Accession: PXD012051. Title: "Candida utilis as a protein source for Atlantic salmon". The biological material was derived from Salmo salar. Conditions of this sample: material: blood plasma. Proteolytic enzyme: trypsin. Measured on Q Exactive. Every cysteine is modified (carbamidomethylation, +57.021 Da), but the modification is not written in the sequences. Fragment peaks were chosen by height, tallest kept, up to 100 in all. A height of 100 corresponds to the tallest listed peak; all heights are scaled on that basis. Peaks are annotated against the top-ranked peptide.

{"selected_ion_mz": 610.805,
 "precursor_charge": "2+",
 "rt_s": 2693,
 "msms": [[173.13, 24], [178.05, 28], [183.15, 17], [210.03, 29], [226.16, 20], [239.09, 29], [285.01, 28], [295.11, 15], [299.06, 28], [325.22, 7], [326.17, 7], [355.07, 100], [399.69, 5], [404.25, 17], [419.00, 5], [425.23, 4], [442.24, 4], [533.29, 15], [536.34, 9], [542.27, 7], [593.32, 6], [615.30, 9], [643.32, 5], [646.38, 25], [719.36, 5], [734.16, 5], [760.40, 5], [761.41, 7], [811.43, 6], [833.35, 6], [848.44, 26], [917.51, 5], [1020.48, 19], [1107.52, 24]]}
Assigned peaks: a(2) at 173.13; y(4) at 404.25; y(5) at 533.29; y(6) at 646.38; y(7) at 761.41; y(8) at 848.44; y(10) at 1020.48; y(11) at 1107.52
Sequences that fit:
  ISGDSN[+0.9840]LEGTVK (0.99)
Mods: deamidation on N6
Calculated mass: 1219.5932 Da
Cleavages seen: 7 of 11
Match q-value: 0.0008
Precursor neutral mass: 1219.595 Da
Order not fixed by the main ion series: G3-D4, G9-K12